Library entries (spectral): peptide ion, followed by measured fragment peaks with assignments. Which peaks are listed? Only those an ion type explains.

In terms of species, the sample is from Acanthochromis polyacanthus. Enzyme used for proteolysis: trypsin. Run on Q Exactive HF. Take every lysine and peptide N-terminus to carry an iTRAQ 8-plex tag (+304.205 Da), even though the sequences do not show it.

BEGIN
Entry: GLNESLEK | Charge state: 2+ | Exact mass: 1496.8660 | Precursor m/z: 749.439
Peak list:
• 305.209|96 = intact tag
• 362.231|80 = b1
• 447.319|20 = a2
• 451.317|100 = y1
• 475.316|55 = b2
• 580.357|14 = y2
• 589.355|44 = b3
• 701.375|36 = b4-NH3
• 718.398|24 = b4
• 805.428|17 = b5
• 918.516|41 = b6
• 1023.556|19 = y6
• 1047.549|25 = b7
END
Reliability: very strong